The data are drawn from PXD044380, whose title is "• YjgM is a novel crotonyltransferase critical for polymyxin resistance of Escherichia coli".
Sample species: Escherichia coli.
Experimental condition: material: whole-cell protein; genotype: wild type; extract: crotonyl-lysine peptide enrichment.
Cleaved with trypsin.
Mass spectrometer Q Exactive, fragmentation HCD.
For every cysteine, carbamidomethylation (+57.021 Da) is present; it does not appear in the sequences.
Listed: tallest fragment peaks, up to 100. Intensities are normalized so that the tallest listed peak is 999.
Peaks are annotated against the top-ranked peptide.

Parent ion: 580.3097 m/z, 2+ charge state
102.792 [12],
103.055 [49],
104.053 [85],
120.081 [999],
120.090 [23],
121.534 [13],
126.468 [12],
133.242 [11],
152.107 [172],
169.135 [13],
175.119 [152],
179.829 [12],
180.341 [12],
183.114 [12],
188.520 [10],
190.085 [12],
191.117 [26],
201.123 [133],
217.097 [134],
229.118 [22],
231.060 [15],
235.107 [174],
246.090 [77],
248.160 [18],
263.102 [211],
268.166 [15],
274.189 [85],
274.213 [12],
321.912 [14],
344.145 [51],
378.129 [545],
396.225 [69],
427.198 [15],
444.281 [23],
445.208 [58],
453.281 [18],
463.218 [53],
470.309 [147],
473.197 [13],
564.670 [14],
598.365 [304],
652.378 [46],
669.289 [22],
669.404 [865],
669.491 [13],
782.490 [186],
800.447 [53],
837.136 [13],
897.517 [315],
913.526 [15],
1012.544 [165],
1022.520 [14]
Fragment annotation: 175.119 = y1+, 274.189 = y2+, 470.309 = y3+, 598.365 = y4+, 669.404 = y5+, 782.490 = y6+, 897.517 = y7+, 1012.544 = y8+, 263.102 = b2+, 378.129 = b3+, 453.281 = y3-NH3+, 652.378 = y5-NH3+, 235.107 = a2+, 201.123 = internal DI-CO, 229.118 = internal DI, 231.060 = internal DD, 344.145 = internal DDI, 396.225 = internal AQK(+68.03), 120.081 = imm F
Candidate: FDDIAQK(+68.03)VR
Posterior probability: 99%
Modifications: crotonylation on K7
Theoretical neutral mass: 1158.6033 Da
Precursor error: +1.3 ppm
Share of listed intensity explained: 81%
Bonds covered: 8 of 8
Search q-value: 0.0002
Source protein: D-tagatose-1,6-bisphosphate aldolase subunit GatY (gatY, Q8X4R2)